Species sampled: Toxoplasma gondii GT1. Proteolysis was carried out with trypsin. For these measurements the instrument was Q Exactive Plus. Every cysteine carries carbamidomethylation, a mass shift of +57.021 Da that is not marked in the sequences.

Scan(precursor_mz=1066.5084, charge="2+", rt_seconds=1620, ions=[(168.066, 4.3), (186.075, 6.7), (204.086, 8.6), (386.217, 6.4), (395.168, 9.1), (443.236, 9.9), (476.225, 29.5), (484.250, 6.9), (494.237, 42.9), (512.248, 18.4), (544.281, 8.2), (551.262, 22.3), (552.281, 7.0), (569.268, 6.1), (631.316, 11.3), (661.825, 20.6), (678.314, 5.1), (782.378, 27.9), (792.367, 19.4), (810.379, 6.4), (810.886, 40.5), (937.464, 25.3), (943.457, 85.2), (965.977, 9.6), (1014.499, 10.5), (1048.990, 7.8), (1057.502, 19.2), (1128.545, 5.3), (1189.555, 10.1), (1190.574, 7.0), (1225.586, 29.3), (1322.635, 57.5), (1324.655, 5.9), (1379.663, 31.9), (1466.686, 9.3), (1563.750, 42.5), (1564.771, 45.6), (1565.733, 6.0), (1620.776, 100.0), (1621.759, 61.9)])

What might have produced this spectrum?
GGSGPGVGPSGPPGGAPGSASTGPGGR
Assignment confidence: very high
Lower-ranked matches: none in contention

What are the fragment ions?
y4 at 386.217, b6-H2O at 395.168, y5 at 443.236, a7 at 484.250, b7-H2O at 494.237, b7 at 512.248, y6 at 544.281, b8-H2O at 551.262, b8 at 569.268, y7 at 631.316, y16++ at 661.825, y19++ at 782.378, b11-H2O at 792.367, b11 at 810.379, y20++ at 810.886, y23++ at 937.464, y11 at 943.457, y24++ at 965.977, y12 at 1014.499, parent-H2O++ at 1057.502, y14 at 1128.545, b16 at 1189.555, y15 at 1225.586, y16 at 1322.635, y17 at 1379.663, y18 at 1466.686, y19 at 1563.750, y20 at 1620.776

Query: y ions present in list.
y4, y5, y6, y7, y11, y12, y14, y15, y16, y17, y18, y19, y20, y23 and y24.

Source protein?
Splicing factor 3B subunit 4 (TGGT1_224580, S7UWB1), residues 287 to 313.

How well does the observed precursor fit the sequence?
The theoretical value, m/z 1066.5094, yields a relative error of -0.9 ppm.